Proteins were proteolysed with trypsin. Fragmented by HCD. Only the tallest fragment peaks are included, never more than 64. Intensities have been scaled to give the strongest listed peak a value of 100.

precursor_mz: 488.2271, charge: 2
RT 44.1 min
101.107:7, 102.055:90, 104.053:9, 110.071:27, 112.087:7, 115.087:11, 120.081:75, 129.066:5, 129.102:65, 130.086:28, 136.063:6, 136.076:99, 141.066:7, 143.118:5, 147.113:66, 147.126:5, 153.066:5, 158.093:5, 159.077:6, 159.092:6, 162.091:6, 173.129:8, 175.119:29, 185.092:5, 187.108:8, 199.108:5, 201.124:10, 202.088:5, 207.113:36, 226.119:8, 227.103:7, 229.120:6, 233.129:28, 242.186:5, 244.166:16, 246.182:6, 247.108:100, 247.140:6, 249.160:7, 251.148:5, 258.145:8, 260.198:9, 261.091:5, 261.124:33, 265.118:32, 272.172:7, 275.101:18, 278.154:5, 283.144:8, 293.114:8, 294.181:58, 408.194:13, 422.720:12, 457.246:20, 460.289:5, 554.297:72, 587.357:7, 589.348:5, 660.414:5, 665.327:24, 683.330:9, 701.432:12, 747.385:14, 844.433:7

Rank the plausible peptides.
* EYEPYFK: 98%

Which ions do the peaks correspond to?
K immonium at 101.11 | a1 at 102.06 | F immonium at 120.08 | y1-H2O at 129.10 | y1-NH3 at 130.09 | Y immonium at 136.08 | y1 at 147.11 | internal-EP-CO at 199.11 | internal-EP at 227.10 | internal-PY-CO at 233.13 | internal-PY at 261.12 | a2 at 265.12 | b2-H2O at 275.10 | b2 at 293.11 | y2 at 294.18 | internal-PYF at 408.19 | y3 at 457.25 | y4 at 554.30 | y5-H2O at 665.33

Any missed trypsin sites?
No missed sites.

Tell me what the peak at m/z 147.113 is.
The peak at m/z 147.113 is y1: the last residue (K), charge 1+.

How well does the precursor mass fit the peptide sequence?
Computed m/z 488.2266, giving +1.1 ppm error.

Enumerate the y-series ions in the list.
y1, y2, y3 and y4.